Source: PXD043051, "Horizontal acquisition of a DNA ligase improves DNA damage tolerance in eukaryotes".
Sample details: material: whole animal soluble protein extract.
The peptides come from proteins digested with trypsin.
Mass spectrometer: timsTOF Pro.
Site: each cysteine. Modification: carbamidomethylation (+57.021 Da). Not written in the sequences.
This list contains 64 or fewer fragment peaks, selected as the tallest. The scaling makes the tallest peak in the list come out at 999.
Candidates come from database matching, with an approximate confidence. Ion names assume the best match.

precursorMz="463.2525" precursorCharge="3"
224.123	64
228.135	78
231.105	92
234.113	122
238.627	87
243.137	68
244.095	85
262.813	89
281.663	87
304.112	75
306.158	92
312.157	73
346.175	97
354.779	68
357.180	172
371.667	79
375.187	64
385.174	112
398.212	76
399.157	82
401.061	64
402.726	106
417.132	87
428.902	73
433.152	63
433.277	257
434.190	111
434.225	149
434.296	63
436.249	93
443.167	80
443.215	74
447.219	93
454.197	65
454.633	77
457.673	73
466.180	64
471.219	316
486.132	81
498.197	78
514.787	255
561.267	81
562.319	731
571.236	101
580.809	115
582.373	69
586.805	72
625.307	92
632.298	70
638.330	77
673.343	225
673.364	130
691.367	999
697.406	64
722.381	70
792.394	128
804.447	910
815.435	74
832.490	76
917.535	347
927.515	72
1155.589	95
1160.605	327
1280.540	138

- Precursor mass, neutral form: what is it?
  From (m/z − 1.00728) × 3 we get 1386.736 Da.

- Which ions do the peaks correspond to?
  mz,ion
433.277,y4
562.319,y5
281.663,y5++
691.367,y6
804.447,y7
402.726,y7++
917.535,y8
1160.605,y10
580.809,y10++
228.135,b2
471.219,b4
514.787,y9-NH3++
454.197,b4-NH3
244.095,internal DQ
357.180,internal IDQ

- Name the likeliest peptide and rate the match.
  NIDQIIEEGTKK
Certainty: very high, 99%
Could also be: none close

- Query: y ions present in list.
  y4, y5, y6, y7, y8 and y10.

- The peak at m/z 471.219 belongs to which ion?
  The annotation at m/z 471.219 is b4, which stands for the first 4 residues (NIDQ), charge 1+.

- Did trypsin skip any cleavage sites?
  1, after K11.

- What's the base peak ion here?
  What appears at m/z 691.367 is y6, namely the last 6 residues (EEGTKK), charge 1+.